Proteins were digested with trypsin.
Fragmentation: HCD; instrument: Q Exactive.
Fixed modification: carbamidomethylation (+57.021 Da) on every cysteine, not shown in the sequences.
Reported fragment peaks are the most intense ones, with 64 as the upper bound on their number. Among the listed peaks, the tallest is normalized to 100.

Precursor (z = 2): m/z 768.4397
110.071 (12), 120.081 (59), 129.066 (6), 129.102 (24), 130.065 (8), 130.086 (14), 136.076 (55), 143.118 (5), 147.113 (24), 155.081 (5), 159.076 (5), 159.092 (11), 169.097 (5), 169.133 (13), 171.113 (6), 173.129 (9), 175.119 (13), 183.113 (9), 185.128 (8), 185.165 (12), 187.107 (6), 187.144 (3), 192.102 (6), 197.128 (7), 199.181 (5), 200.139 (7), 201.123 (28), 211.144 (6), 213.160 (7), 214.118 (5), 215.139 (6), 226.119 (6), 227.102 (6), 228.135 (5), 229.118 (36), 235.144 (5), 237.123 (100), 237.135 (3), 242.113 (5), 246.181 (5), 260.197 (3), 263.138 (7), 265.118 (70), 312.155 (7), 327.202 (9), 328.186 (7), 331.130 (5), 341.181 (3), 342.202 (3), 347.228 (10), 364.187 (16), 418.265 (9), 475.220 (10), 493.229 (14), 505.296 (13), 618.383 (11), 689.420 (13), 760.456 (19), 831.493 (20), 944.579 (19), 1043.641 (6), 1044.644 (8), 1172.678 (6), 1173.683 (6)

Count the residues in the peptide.
15 residues.

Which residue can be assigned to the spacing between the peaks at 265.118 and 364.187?
The spacing of 99.069 matches valine (V), whose residue mass is 99.068.

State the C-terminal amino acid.
Lysine, i.e. K.

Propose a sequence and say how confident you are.
TYVEVLAAALSATVK
Estimated probability: 0.99
Also possible: none found

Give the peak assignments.
129.102	y1-H2O
130.086	y1-NH3
136.076	imm Y
147.113	y1
159.076	int SA
173.129	int LS-CO
183.113	int LS-H2O
185.128	int LA
185.165	int VL-CO
201.123	int LS
213.160	int VL
214.118	int AAA
229.118	int VE
235.144	int YV-CO
237.123	a2
246.181	y2
263.138	int YV
265.118	b2
327.202	int LAAA
328.186	int VEV
342.202	int EVL
347.228	y3
364.187	b3
418.265	y4
475.220	b4-H2O
493.229	b4
505.296	y5
618.383	y6
689.420	y7
760.456	y8
831.493	y9
944.579	y10
1043.641	y11
1044.644	y11+i
1172.678	y12
1173.683	y12+i